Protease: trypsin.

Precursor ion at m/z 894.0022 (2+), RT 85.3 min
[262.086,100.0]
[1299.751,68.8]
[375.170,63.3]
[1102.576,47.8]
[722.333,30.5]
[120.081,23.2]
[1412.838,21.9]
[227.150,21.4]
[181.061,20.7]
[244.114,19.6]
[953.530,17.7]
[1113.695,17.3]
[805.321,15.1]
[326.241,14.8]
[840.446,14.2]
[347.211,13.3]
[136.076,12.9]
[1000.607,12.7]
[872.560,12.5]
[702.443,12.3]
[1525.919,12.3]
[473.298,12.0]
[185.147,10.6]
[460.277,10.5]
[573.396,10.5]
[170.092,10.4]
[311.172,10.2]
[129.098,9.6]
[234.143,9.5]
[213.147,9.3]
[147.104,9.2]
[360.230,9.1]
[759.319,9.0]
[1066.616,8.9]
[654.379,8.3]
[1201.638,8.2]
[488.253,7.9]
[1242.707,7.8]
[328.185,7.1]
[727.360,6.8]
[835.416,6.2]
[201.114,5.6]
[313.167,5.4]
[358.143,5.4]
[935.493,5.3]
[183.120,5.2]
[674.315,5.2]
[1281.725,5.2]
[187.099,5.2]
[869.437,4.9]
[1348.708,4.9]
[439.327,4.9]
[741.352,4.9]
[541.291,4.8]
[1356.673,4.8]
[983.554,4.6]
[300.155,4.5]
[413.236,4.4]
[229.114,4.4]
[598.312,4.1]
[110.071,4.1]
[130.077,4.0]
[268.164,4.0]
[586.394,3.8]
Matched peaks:
  234.143 y2+
  573.396 y5+
  702.443 y6+
  872.560 y8+
  1000.607 y9+
  1113.695 y10+
  1299.751 y12+
  1412.838 y13+
  1525.919 y14+
  262.086 b2+
  375.170 b3+
  488.253 b4+
  674.315 b6+
  1281.725 y12-H2O+
  311.172 b3-CH4SO+
  358.143 b3-NH3+
  300.155 internal-IGE
  413.236 internal-LIGE
Interpretation: NM(+15.99)LIGELQAVELLLSK
How sure: confident
Close rivals: none close
Chemical formula: C79H139N19O25S; Calculated monoisotopic mass: 1785.9910 Da; Matched intensity: 44%; Cleavages seen: 9 of 15; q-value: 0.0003; Neutral mass: 1785.990 Da; Stretches of unproven order: N1-M2, G5-E6, A9-V10, S15-K16